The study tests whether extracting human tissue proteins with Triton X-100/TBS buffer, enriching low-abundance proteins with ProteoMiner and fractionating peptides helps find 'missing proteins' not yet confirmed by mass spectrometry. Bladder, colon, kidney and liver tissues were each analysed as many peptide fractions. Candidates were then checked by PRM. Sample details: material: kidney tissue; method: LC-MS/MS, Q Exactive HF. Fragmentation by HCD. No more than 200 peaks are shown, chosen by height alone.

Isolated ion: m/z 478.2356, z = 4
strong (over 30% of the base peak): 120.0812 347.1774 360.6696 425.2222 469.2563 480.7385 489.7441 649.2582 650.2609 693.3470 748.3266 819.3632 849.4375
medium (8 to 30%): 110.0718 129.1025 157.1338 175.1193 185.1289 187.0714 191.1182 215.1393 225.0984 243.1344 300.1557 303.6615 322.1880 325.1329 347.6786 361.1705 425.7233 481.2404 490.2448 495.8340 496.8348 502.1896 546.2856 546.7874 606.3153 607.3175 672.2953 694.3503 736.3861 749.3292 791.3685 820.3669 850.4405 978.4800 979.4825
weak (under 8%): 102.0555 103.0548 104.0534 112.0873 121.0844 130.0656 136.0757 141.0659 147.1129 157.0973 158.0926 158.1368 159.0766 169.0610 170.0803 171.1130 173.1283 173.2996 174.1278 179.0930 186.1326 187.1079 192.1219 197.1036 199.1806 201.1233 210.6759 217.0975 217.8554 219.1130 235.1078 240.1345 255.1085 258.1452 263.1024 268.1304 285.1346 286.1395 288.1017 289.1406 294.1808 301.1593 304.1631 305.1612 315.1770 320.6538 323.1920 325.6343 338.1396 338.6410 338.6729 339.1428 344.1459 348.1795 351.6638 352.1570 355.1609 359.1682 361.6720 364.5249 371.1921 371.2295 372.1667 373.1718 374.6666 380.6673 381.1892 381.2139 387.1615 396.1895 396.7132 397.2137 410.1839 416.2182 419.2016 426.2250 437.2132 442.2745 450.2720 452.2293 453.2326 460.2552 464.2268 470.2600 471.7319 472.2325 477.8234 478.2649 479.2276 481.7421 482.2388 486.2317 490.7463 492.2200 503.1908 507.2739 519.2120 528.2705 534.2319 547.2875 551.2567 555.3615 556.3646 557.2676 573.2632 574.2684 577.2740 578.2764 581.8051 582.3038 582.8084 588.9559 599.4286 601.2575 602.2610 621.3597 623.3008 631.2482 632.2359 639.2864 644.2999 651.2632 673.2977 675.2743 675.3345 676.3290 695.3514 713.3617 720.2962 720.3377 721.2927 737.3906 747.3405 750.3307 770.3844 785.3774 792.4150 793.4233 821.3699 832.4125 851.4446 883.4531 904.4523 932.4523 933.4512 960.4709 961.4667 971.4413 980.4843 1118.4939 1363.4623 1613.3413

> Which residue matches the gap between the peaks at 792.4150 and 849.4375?
A residue mass of 57.0215, that of glycine (G), matches the observed gap of 57.0225.

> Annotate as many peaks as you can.
175.12 y1, 322.19 y2, 469.26 y3, 606.32 y4, 303.66 y4^2, 693.35 y5, 347.18 y5^2, 792.42 y6, 396.71 y6^2, 849.44 y7, 425.22 y7^2, 978.48 y8, 489.74 y8^2, 546.29 y9^2, 364.52 y9^3, 581.81 y10^2, 263.10 b2, 419.20 b3, 534.23 b4, 649.26 b5, 325.13 b5^2, 748.33 b6, 374.67 b6^2, 819.36 b7, 410.18 b7^2, 932.45 b8, 158.09 y1-NH3, 305.16 y2-NH3, 452.23 y3-NH3, 675.33 y5-H2O, 832.41 y7-NH3, 416.22 y7-H2O^2, 960.47 y8-H2O, 480.74 y8-H2O^2, 631.25 b5-H2O, 632.24 b5-NH3, 644.30 b12-NH3^2, 235.11 a2, 791.37 a7, 904.45 a8, 129.10 GV-CO internal, 157.10 GV internal, 157.13 AL-CO internal, 159.08 EG-CO internal, 169.06 EG-H2O internal, 171.11 VA internal, 185.13 AL internal, 187.07 EG internal, 187.11 VS internal, 197.10 SH-CO internal, 215.14 LE-CO internal, 225.10 SH internal, 243.13 LE internal, 285.13 HF internal, 286.14 DVA internal, 300.16 LEG internal, 371.19 ALEG internal, 372.17 SHF internal, 373.17 EGVS internal, 381.19 GVSH internal, 387.16 DRD internal, 486.23 RDDV internal, 502.19 DRDD internal, 102.06 Imm-E, 110.07 Imm-H, 112.09 Imm-R-NH3, 120.08 Imm-F, 121.08 Imm-F iso1, 158.14 AL-CO internal iso1, 186.13 AL internal iso1, 301.16 LEG internal iso1, 304.16 y4^2 iso1, 323.19 y2 iso1, 325.63 b5^2 iso1, 347.68 y5^2 iso1, 348.18 y5^2 iso2, 397.21 y6^2 iso1, 425.72 y7^2 iso1, 426.23 y7^2 iso2, 453.23 y3-NH3 iso1, 470.26 y3 iso1, 481.24 y8-H2O^2 iso1, 481.74 y8-H2O^2 iso2, 490.24 y8^2 iso1, 490.75 y8^2 iso2, 503.19 DRDD internal iso1, 546.79 y9^2 iso1, 547.29 y9^2 iso2, 582.30 y10^2 iso1, 582.81 y10^2 iso2, 607.32 y4 iso1, 650.26 b5 iso1, 651.26 b5 iso2, 694.35 y5 iso1, 695.35 y5 iso2, 749.33 b6 iso1, 750.33 b6 iso2, 793.42 y6 iso1, 820.37 b7 iso1, 821.37 b7 iso2, 850.44 y7 iso1, 851.44 y7 iso2, 933.45 b8 iso1, 961.47 y8-H2O iso1, 979.48 y8 iso1, 980.48 y8 iso2

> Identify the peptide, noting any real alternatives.
FDRDDVALEGVSHFFR
Est. probability: 0.99

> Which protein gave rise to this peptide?
Ferritin light chain (FTL, P02792), residues 38 to 53.

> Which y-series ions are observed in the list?
y1, y2, y3, y4, y5, y6, y7, y8, y9 and y10.

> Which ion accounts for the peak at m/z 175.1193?
The ion y1 accounts for m/z 175.1193: the last residue (R), charge 1+.